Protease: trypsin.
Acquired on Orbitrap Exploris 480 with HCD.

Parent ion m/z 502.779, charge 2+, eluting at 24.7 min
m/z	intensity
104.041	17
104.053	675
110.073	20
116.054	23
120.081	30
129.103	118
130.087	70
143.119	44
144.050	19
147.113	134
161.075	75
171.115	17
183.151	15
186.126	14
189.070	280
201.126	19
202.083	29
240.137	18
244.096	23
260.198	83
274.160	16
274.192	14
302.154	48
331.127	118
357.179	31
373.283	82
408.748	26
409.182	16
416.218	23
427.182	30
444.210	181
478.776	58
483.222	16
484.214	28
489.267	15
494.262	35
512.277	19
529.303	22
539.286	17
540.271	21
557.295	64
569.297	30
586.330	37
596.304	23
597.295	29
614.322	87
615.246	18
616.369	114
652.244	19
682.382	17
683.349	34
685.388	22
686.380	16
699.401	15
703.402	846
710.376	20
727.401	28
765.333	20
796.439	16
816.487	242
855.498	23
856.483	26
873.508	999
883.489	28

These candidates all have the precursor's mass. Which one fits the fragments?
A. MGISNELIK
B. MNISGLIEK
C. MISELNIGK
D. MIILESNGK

Option A. Matched b and y ions per candidate: 10 for A, 2 for B, 2 for C and 2 for D.

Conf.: 99%
Interpreted peaks:
y1	147.11
y2	260.20
y3	373.28
y5	616.37
y6	703.40
y7	816.49
y7++	408.75
y8	873.51
b2	189.07
b3	302.15
y1-H2O	129.10
y1-NH3	130.09
y6-H2O	685.39
y6-NH3	686.38
y8-H2O	855.50
y8-NH3	856.48
b6-NH3	615.25
a2	161.08
a3	274.16
prec-NH3++	494.26
internal GI-CO	143.12
internal GI	171.12
internal IS	201.13
internal SN	202.08
internal NE	244.10
internal SNE	331.13
internal NEL	357.18
internal ISNE	444.21
imm M	104.05